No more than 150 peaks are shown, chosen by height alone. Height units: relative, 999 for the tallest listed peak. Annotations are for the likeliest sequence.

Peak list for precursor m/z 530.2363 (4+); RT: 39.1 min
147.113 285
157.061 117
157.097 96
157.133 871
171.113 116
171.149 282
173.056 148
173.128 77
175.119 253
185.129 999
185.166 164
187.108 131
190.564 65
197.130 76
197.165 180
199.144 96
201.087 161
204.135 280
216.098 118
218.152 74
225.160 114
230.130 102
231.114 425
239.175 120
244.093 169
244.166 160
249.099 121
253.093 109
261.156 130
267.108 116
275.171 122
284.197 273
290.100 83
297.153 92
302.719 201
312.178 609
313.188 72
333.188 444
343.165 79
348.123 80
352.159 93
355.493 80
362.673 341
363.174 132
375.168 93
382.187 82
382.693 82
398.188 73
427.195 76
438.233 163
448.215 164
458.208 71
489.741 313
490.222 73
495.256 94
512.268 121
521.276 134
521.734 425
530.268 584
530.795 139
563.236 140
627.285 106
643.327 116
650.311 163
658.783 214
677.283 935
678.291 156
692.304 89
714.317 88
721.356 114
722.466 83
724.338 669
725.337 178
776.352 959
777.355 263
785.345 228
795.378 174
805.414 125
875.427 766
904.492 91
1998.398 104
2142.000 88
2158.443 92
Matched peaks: y1+ +R at 175.119; y2+ +H at 312.178; y5+ +AED at 627.285; y6+ +P at 724.338; y6++ at 362.673; y7+ +A at 795.378; y7++ at 398.188; b2+ +NE at 244.093; b3+ +V at 343.165; b6+ +HDP at 692.304; a2+ at 216.098; y6++ iso1 at 363.174; y6+ iso1 at 725.337
Rank 1: NEVHDPVDGASSDAPAEDHR
Probability correct: 90%
Molecular formula: C85H128N28O36; Calculated monoisotopic mass: 2116.9046 Da; Mass error: +5.4 ppm; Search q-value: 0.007; Source protein: 32 kDa GBP (lec-2, Q20684); Residues: 420-439; Measured neutral mass: 2116.916 Da
Apparently also in the isolation window: ALVVNDDGTR [z=2] - b2+ at 185.129; b3+ at 284.197; y3+ at 333.188; y4+ at 448.215; y6+ at 677.283; y7+ at 776.352; y8+ at 875.427

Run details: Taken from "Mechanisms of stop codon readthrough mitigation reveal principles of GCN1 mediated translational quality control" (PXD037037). Organisms in this study: Caenorhabditis elegans and Homo sapiens. Proteins were cut into peptides with trypsin. Fragment spectra were generated by HCD and measured on Q Exactive HF.